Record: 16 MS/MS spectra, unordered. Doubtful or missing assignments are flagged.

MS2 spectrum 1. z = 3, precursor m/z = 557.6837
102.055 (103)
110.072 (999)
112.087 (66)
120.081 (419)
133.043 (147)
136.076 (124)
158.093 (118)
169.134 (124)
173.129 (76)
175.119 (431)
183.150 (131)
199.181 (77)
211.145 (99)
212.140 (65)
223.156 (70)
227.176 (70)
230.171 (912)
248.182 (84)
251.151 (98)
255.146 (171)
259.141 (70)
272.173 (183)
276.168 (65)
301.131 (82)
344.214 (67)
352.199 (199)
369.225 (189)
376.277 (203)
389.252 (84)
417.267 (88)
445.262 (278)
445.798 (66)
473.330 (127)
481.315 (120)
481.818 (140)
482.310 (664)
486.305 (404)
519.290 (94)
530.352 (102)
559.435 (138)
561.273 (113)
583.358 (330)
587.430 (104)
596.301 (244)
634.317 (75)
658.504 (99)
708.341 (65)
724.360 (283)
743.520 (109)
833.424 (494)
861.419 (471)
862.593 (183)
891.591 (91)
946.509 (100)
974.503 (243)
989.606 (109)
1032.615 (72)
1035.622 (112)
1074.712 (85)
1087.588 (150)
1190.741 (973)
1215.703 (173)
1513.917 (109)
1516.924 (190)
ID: (+229.16)-K(+229.16)VGFALDLPPR
Est. probability: 99%
Matched intensity: 33% | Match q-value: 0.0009
Peak identities: [(112.087, "immonium R-NH3"), (120.081, "immonium F"), (158.093, "y1-NH3"), (175.119, "y1"), (230.171, "intact tag"), (255.146, "y2-NH3"), (272.173, "y2"), (352.199, "y3-NH3"), (369.225, "y3"), (445.798, "b4 2+"), (481.315, "b5 2+"), (481.818, "b5 2+ 13C"), (482.310, "y4"), (559.435, "a1"), (587.430, "b1"), (658.504, "a2"), (743.520, "b3"), (1074.712, "b6")]

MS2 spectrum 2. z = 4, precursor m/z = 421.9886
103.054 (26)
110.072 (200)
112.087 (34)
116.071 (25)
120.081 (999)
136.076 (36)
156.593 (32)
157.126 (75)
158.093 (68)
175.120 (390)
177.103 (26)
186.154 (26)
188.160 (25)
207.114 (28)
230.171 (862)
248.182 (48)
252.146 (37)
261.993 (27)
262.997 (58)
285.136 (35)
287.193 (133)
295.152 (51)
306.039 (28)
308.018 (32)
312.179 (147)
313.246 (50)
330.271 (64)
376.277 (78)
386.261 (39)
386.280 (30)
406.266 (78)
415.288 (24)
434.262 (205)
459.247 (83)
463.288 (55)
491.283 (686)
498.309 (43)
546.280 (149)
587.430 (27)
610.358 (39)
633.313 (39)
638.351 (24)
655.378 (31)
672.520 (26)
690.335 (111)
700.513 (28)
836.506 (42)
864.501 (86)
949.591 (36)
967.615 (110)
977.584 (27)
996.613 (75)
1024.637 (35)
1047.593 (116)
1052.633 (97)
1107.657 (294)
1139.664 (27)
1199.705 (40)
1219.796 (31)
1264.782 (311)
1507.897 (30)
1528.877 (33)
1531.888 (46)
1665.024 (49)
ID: (+229.16)-GFGFK(+229.16)GSSFHR
Est. probability: 99%
Matched intensity: 70% | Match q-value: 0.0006
Peak identities: [(110.072, "immonium H"), (112.087, "immonium R-NH3"), (120.081, "immonium F"), (156.593, "y2 2+"), (158.093, "y1-NH3"), (175.120, "y1"), (230.171, "intact tag"), (285.136, "FH internal"), (287.193, "b1"), (295.152, "y2-NH3"), (312.179, "y2"), (406.266, "a2"), (415.288, "K(+229.16)G internal"), (434.262, "b2"), (459.247, "y3"), (463.288, "a3"), (491.283, "b3"), (498.309, "b5 2+"), (546.280, "y4"), (610.358, "a4"), (633.313, "y5"), (638.351, "b4"), (690.335, "y6"), (1024.637, "a6"), (1047.593, "y7"), (1052.633, "b6"), (1139.664, "b7")]

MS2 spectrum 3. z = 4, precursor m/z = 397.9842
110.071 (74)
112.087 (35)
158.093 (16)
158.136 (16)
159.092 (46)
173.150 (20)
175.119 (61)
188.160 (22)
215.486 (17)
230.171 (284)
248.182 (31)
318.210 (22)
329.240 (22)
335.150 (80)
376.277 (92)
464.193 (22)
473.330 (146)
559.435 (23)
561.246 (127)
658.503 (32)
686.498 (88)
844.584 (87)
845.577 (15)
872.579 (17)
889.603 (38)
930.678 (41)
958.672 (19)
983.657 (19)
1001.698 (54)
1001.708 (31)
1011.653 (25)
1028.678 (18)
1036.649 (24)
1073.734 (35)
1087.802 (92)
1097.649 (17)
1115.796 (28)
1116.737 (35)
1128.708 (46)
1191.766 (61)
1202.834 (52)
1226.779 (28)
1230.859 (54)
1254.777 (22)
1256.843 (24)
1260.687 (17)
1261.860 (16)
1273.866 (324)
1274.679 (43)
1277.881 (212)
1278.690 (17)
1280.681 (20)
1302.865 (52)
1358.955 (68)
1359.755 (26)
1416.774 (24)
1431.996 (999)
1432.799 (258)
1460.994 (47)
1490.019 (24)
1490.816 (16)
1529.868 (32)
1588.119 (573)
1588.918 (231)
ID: (+229.16)-VK(+229.16)WRPEC(+57.02)R
Est. probability: 90%
Matched intensity: 24% | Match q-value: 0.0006
Peak identities: [(112.087, "immonium R-NH3"), (158.093, "y1-NH3"), (159.092, "immonium W"), (175.119, "y1"), (230.171, "intact tag"), (329.240, "b1"), (335.150, "y2"), (464.193, "y3"), (561.246, "y4"), (658.503, "a2"), (686.498, "b2"), (844.584, "a3"), (872.579, "b3"), (1011.653, "b4-NH3"), (1028.678, "b4"), (1226.779, "a6"), (1254.777, "b6"), (1260.687, "y7"), (1588.918, "p")]

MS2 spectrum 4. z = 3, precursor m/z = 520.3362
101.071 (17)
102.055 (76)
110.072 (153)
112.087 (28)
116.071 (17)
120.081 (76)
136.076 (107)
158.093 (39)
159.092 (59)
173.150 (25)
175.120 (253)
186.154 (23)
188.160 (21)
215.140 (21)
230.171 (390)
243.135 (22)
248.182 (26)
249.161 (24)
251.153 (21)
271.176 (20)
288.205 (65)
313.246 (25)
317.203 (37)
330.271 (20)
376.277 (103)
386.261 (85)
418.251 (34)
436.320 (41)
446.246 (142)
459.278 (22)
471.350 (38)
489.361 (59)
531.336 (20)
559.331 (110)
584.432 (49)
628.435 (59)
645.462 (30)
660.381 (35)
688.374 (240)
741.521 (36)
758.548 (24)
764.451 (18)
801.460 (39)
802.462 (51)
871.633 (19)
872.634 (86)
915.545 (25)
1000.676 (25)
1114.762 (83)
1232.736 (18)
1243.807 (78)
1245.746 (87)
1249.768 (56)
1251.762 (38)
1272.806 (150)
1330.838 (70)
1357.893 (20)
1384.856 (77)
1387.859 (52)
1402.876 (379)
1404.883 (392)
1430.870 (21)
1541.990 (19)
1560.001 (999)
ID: (+229.16)-SELELLK(+229.16)LR
Est. probability: 99%
Matched intensity: 33% | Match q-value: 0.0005
Peak identities: [(102.055, "immonium E"), (112.087, "immonium R-NH3"), (158.093, "y1-NH3"), (175.120, "y1"), (230.171, "intact tag"), (271.176, "y2-NH3"), (288.205, "y2"), (317.203, "b1"), (418.251, "a2"), (436.320, "y5 2+"), (446.246, "b2"), (531.336, "a3"), (559.331, "b3"), (584.432, "LLK(+229.16) internal"), (628.435, "y3-NH3"), (645.462, "y3"), (660.381, "a4"), (688.374, "b4"), (741.521, "y4-NH3"), (758.548, "y4"), (801.460, "b5"), (871.633, "y5"), (1000.676, "y6")]

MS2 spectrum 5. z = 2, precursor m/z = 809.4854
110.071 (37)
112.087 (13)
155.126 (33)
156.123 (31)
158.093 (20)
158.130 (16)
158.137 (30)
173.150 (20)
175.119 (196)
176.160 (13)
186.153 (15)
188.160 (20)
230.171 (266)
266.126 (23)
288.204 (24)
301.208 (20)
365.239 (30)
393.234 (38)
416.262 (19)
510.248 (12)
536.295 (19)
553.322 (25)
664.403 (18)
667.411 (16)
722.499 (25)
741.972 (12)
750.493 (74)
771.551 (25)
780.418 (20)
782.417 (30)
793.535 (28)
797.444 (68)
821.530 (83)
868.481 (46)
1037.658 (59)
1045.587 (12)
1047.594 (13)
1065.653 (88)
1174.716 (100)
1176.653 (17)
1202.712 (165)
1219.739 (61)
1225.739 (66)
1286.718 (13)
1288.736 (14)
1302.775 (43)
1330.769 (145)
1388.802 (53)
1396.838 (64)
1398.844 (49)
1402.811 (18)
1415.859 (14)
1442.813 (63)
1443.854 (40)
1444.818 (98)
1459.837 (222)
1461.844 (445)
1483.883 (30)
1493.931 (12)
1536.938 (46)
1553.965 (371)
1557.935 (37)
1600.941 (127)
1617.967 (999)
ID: (+229.16)-YK(+229.16)APFHQLR
Est. probability: 99%
Matched intensity: 57% | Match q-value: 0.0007
Peak identities: [(110.071, "immonium H"), (112.087, "immonium R-NH3"), (158.093, "y1-NH3"), (175.119, "y1"), (230.171, "intact tag"), (288.204, "y2"), (365.239, "a1"), (393.234, "b1"), (416.262, "y3"), (510.248, "PFHQ internal"), (536.295, "y4-NH3"), (553.322, "y4"), (722.499, "a2"), (750.493, "b2"), (780.418, "y6-NH3"), (793.535, "a3"), (797.444, "y6"), (821.530, "b3"), (868.481, "y7"), (1037.658, "a5"), (1065.653, "b5"), (1174.716, "a6"), (1202.712, "b6"), (1225.739, "y8"), (1302.775, "a7"), (1330.769, "b7"), (1415.859, "a8"), (1443.854, "b8"), (1617.967, "p")]

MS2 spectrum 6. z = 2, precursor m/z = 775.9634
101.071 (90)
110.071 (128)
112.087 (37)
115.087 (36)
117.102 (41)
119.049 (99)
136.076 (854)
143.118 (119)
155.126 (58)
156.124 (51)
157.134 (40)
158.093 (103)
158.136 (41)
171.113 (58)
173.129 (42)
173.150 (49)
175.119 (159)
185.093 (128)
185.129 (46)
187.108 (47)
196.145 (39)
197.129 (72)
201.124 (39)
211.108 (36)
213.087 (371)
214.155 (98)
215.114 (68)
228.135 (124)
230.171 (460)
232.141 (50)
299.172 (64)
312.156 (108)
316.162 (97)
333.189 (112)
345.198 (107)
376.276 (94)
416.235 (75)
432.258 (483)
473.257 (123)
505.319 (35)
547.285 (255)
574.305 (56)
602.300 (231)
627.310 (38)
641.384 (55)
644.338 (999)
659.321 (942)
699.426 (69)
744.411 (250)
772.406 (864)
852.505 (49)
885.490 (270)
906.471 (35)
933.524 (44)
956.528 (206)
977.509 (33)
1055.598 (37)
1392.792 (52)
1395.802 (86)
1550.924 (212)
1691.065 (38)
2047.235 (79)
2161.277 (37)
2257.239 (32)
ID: (+42.01)-ALK(+229.16)DYALEK(+229.16)
Est. probability: 90%
Matched intensity: 18% | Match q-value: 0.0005
Peak identities: [(136.076, "immonium Y"), (230.171, "intact tag"), (376.276, "y1"), (505.319, "y2"), (699.426, "b4"), (852.505, "y5"), (933.524, "b6"), (1550.924, "p")]

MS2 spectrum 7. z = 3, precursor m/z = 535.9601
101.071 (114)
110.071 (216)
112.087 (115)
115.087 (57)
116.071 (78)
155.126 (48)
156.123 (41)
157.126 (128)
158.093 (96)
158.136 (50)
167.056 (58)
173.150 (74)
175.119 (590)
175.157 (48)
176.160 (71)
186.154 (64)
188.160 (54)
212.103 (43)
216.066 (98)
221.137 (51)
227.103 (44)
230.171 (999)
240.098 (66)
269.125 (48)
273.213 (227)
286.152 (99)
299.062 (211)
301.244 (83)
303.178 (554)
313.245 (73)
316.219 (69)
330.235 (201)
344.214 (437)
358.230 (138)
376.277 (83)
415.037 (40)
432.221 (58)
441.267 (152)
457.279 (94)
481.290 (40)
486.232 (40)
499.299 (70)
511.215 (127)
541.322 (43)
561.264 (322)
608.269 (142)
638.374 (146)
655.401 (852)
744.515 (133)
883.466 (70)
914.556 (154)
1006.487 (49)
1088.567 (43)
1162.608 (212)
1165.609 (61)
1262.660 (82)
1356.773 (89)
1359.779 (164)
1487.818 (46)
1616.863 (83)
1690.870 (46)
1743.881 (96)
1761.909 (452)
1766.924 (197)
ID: (+229.16)-NPPPNSDPNLRR
Est. probability: 90%
Matched intensity: 41% | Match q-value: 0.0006
Peak identities: [(112.087, "immonium R-NH3"), (158.093, "y1-NH3"), (175.119, "y1"), (230.171, "intact tag"), (316.219, "a1"), (344.214, "b1"), (441.267, "b2"), (481.290, "PNLR internal"), (511.215, "PPNSD internal"), (541.322, "y4-NH3"), (608.269, "PPPNSD internal"), (638.374, "y5-NH3"), (655.401, "y5"), (1165.609, "y10"), (1262.660, "y11")]

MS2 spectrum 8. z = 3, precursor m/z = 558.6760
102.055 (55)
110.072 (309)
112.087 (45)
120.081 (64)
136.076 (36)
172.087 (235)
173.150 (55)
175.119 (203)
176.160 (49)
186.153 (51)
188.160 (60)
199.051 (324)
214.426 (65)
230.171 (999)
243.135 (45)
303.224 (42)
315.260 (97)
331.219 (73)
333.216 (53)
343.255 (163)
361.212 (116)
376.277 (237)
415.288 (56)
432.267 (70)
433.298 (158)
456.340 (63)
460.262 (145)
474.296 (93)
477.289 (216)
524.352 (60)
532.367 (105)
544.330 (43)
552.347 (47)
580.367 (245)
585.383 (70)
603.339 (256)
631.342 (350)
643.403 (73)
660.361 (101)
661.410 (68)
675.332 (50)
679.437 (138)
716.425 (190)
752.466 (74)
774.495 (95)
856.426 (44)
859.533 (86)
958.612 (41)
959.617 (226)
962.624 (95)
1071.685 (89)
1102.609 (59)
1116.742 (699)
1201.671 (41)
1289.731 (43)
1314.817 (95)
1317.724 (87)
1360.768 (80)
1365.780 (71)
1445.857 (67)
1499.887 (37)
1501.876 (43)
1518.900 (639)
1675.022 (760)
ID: (+229.16)-MLELVAQK(+229.16)QR
Est. probability: 90%
Matched intensity: 23% | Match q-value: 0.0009
Peak identities: [(102.055, "immonium E"), (112.087, "immonium R-NH3"), (175.119, "y1"), (230.171, "intact tag"), (333.216, "a1"), (361.212, "b1"), (474.296, "b2"), (603.339, "b3"), (716.425, "b4"), (859.533, "y5"), (1071.685, "y7")]

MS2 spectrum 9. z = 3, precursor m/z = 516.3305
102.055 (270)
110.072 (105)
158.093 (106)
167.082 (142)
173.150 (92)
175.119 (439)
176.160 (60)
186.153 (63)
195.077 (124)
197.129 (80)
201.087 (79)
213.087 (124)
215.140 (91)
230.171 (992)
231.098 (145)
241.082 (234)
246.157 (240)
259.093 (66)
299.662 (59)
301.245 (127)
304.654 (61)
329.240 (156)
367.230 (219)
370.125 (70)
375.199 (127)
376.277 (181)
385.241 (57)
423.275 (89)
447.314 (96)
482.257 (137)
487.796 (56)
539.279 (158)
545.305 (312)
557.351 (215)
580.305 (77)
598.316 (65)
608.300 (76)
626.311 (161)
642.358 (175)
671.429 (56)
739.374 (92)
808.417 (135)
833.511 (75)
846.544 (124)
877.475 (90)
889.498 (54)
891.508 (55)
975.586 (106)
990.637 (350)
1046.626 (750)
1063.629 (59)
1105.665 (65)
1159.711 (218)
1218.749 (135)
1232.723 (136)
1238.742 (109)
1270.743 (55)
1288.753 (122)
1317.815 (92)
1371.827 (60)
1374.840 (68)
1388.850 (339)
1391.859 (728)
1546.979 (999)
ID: (+229.16)-VLDGK(+229.16)EAK(+229.16)
Est. probability: 90%
Matched intensity: 32% | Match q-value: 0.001
Peak identities: [(102.055, "immonium E"), (230.171, "intact tag"), (301.245, "a1"), (329.240, "b1"), (376.277, "y1"), (447.314, "y2"), (557.351, "b3"), (990.637, "y5"), (1105.665, "y6"), (1218.749, "y7"), (1546.979, "p")]

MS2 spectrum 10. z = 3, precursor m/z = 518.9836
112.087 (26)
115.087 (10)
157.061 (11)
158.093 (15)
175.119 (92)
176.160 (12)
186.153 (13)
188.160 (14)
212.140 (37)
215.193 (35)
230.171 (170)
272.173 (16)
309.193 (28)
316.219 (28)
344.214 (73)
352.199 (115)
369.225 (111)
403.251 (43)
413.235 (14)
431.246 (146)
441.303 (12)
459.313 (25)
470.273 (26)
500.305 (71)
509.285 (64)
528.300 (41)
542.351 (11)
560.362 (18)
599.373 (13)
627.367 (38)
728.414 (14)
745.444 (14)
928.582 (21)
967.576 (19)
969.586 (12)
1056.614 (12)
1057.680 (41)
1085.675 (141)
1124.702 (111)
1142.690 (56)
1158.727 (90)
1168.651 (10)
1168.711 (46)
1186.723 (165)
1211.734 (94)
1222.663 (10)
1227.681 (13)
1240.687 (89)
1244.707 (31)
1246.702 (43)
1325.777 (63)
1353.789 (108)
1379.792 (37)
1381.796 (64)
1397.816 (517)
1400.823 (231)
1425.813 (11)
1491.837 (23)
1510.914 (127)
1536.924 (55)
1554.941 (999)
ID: (+229.16)-NSPVTK(+229.16)TPPR
Est. probability: 99%
Matched intensity: 61% | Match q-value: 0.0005
Peak identities: [(112.087, "immonium R-NH3"), (158.093, "y1-NH3"), (175.119, "y1"), (230.171, "intact tag"), (272.173, "y2"), (316.219, "a1"), (344.214, "b1"), (352.199, "y3-NH3"), (369.225, "y3"), (403.251, "a2"), (413.235, "b2-H2O"), (431.246, "b2"), (470.273, "y4"), (500.305, "a3"), (528.300, "b3"), (542.351, "TK(+229.16)T-H2O internal"), (560.362, "TK(+229.16)T internal"), (599.373, "a4"), (627.367, "b4"), (728.414, "b5"), (928.582, "y6"), (1057.680, "a6"), (1085.675, "b6"), (1124.702, "y8"), (1158.727, "a7"), (1168.711, "b7-H2O"), (1186.723, "b7"), (1211.734, "y9"), (1554.941, "p")]

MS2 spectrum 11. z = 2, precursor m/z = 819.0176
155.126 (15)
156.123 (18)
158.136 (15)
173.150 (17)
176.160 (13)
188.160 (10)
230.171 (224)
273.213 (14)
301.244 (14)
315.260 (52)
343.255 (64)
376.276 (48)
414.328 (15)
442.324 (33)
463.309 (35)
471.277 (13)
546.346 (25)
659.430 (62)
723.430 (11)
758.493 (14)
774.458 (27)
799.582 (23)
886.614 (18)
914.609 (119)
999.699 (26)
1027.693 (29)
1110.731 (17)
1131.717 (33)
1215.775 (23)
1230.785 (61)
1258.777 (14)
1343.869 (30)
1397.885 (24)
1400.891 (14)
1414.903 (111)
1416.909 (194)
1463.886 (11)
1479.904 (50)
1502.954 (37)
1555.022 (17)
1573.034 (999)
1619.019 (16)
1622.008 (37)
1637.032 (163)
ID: (+229.16)-IVK(+229.16)DLM(+15.99)SK(+229.16)
Est. probability: 99%
Matched intensity: 39% | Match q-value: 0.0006
Peak identities: [(230.171, "intact tag"), (315.260, "a1"), (343.255, "b1"), (376.276, "y1"), (414.328, "a2"), (442.324, "b2"), (463.309, "y2"), (546.346, "y3-CH4SO"), (659.430, "y4-CH4SO"), (723.430, "y4"), (774.458, "y5-CH4SO"), (799.582, "b3"), (886.614, "a4"), (914.609, "b4"), (999.699, "a5"), (1027.693, "b5"), (1110.731, "b6-CH4SO"), (1131.717, "y6-CH4SO"), (1230.785, "y7-CH4SO"), (1637.032, "p")]

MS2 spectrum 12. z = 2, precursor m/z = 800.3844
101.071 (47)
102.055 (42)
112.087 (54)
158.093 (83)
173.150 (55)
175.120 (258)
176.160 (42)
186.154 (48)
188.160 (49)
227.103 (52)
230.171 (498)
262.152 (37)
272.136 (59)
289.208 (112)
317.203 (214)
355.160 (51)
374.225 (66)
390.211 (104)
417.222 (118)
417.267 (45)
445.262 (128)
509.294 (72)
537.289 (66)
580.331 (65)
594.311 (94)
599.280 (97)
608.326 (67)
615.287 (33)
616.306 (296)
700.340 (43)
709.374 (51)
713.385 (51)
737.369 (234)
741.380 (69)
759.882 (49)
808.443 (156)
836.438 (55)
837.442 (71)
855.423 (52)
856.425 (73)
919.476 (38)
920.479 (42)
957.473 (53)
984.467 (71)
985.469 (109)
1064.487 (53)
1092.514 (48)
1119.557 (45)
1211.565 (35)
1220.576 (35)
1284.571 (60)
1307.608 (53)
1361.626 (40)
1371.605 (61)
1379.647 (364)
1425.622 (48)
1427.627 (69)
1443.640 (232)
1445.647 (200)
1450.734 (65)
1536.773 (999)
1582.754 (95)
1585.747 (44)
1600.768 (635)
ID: (+229.16)-SGYGFNEPEQSR
Est. probability: 99%
Matched intensity: 34% | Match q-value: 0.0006
Peak identities: [(101.071, "immonium Q"), (102.055, "immonium E"), (112.087, "immonium R-NH3"), (158.093, "y1-NH3"), (175.120, "y1"), (230.171, "intact tag"), (262.152, "y2"), (289.208, "a1"), (317.203, "b1"), (355.160, "PEQ internal"), (374.225, "b2"), (390.211, "y3"), (509.294, "a3"), (537.289, "b3"), (594.311, "b4"), (599.280, "y5-NH3"), (616.306, "y5"), (713.385, "a5"), (741.380, "b5"), (855.423, "b6"), (984.467, "b7"), (1064.487, "b8-NH3")]

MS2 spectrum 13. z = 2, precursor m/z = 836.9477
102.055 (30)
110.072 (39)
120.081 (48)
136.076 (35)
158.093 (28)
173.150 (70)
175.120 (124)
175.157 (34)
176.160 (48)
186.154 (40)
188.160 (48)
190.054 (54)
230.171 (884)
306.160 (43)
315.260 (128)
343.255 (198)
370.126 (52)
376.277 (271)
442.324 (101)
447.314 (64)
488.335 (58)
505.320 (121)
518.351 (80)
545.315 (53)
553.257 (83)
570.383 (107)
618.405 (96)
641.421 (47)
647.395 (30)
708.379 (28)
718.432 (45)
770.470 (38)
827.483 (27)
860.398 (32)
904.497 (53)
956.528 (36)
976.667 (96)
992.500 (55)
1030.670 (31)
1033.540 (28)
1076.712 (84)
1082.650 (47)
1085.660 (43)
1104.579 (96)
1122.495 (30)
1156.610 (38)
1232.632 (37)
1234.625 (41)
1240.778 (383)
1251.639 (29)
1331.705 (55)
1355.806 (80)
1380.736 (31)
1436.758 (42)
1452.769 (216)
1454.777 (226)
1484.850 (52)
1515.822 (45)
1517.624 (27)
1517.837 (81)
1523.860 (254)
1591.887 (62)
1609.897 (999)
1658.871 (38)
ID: (+42.01)-M(+15.99)EDYTK(+229.16)IEK(+229.16)
Est. probability: 90%
Matched intensity: 27% | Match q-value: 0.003
Peak identities: [(102.055, "immonium E"), (136.076, "immonium Y"), (190.054, "b1"), (230.171, "intact tag"), (370.126, "b3-CH4SO"), (376.277, "y1"), (488.335, "y4 2+"), (505.320, "y2"), (618.405, "y3"), (1076.712, "y5"), (1104.579, "b7-CH4SO")]

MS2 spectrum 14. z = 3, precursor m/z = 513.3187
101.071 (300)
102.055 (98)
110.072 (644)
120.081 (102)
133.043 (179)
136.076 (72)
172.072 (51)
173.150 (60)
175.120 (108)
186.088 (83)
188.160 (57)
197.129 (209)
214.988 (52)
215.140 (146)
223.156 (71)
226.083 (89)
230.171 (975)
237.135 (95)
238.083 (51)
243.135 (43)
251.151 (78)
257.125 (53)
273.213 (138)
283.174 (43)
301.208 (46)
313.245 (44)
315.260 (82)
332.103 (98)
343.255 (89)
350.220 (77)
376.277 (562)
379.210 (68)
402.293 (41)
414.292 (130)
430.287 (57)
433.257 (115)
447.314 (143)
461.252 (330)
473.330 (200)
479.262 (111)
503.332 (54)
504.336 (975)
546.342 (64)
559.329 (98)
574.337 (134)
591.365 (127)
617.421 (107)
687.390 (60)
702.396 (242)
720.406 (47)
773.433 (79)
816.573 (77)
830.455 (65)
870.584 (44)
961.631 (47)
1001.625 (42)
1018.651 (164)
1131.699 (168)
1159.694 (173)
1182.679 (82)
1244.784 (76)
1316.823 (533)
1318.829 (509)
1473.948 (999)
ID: (+229.16)-LSM(+15.99)K(+229.16)MPK(+229.16)
Est. probability: 75%
Other candidates: (+229.16)-LSMK(+229.16)M(+15.99)PK(+229.16) (confidence 15%)
The site of the modification is ambiguous.
Peak identities (first sequence): [(230.171, "intact tag"), (315.260, "a1"), (343.255, "b1"), (376.277, "y1"), (402.293, "a2"), (430.287, "b2"), (473.330, "y2"), (870.584, "b4-CH4SO"), (961.631, "y4"), (1001.625, "b5-CH4SO"), (1131.699, "y6-CH4SO")]

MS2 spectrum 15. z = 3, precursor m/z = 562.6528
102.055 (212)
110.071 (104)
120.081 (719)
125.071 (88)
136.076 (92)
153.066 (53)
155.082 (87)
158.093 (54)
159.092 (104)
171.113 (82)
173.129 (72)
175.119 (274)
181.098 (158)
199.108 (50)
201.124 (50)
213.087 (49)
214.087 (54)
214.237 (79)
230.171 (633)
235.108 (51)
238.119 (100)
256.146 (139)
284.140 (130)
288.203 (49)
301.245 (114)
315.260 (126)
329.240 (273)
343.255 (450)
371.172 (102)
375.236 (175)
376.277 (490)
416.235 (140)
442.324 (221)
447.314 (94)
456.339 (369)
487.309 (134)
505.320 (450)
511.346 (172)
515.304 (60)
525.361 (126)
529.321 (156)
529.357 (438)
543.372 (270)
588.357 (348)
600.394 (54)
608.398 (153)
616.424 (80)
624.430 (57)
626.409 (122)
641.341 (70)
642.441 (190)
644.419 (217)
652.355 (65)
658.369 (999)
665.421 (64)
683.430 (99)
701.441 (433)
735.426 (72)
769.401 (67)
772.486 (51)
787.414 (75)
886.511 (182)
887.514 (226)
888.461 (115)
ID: (+229.16)-LLSTGPTEPWSIR
Est. probability: 99%
Matched intensity: 45% | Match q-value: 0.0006
Peak identities: [(102.055, "immonium E"), (158.093, "y1-NH3"), (159.092, "immonium W"), (175.119, "y1"), (230.171, "intact tag"), (288.203, "y2"), (315.260, "a1"), (343.255, "b1"), (371.172, "PWS internal"), (375.236, "y3"), (456.339, "b2"), (525.361, "b3-H2O"), (543.372, "b3"), (616.424, "a4"), (626.409, "b4-H2O"), (641.341, "y5-NH3"), (644.419, "b4"), (658.369, "y5"), (683.430, "b5-H2O"), (701.441, "b5"), (769.401, "y6-H2O"), (787.414, "y6"), (888.461, "y7")]

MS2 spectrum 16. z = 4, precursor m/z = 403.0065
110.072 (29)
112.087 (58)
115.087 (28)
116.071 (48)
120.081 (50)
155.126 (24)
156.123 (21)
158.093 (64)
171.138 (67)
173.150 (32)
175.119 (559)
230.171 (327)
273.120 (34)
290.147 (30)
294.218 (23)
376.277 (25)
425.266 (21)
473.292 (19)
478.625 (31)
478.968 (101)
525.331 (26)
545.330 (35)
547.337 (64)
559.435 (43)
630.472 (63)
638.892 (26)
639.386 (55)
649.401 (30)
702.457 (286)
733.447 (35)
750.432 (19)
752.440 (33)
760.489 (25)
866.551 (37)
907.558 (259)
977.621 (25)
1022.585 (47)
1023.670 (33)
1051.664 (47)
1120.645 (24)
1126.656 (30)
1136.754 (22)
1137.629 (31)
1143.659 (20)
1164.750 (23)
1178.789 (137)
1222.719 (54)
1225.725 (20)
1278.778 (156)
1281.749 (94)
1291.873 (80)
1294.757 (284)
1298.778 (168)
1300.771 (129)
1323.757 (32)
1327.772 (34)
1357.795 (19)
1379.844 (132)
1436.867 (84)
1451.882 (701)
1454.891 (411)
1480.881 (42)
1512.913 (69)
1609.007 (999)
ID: (+229.16)-K(+229.16)DFK(+229.16)IDR
Est. probability: 99%
Matched intensity: 45% | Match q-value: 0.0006
Peak identities: [(112.087, "immonium R-NH3"), (120.081, "immonium F"), (158.093, "y1-NH3"), (175.119, "y1"), (230.171, "intact tag"), (273.120, "y2-NH3"), (290.147, "y2"), (294.218, "b1 2+"), (425.266, "b3 2+"), (478.968, "b6 3+"), (559.435, "a1"), (702.457, "b2"), (733.447, "DFK(+229.16)I internal"), (760.489, "y4"), (907.558, "y5"), (1022.585, "y6"), (1609.007, "p")]

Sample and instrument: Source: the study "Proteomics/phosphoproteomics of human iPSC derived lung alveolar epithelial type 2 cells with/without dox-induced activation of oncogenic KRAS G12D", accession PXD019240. The sample analysed here came from Homo sapiens. Peptides were generated by digestion with trypsin. Data were collected on Q Exactive HF-X. Processing: isotope clusters collapsed and converted to charge 1; other peaks left as measured.